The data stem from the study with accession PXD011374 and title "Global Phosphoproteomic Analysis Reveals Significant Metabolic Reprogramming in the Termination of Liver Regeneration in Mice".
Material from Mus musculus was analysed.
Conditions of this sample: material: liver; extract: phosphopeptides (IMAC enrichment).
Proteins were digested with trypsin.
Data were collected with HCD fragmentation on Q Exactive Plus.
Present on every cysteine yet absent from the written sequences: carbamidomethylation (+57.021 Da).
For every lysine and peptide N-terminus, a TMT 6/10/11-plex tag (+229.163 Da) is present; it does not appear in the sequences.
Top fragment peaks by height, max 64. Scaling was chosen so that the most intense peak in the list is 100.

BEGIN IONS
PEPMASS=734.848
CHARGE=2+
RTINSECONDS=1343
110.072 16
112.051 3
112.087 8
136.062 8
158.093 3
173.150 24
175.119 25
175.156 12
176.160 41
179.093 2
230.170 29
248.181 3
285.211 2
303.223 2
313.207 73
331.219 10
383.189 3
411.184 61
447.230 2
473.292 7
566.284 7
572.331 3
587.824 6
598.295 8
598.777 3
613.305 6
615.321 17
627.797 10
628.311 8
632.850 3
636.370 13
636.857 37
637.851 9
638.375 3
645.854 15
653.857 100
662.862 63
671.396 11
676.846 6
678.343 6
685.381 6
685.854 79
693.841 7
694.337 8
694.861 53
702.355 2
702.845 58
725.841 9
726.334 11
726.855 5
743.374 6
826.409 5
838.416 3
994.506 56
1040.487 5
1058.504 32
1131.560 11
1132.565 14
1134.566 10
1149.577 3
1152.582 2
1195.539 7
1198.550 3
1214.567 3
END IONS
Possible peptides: {"T[Phospho]PAM[Oxidation]QPAGSAGR": 0.90}
Chemical formula: C54[13C]4H99N17[15N]O22PS; Matched intensity: 39%; Bonds covered: 5 of 11; Measured neutral mass: 1467.681 Da; Residues whose order the peaks leave open: P2-M4, P6-A7, G8-G11
Fragment matches:
| m/z | ion |
|---|---|
| 112.087 | Imm-R-17 |
| 158.093 | y(1)-17 |
| 175.119 | y(1) |
| 230.170 | whole tag |
| 383.189 | a(1) |
| 411.184 | b(1) |
| 447.230 | y(5) |
| 598.295 | y(7)-17 |
| 615.321 | y(7) |
| 685.854 | prec-98(2+) |
| 702.845 | prec-64(2+) |
| 725.841 | prec-18(2+) |
| 726.334 | prec-17(2+) |
| 743.374 | y(8) |
| 994.506 | y(11)-64 |
| 1040.487 | y(11)-18 |
| 1058.504 | y(11) |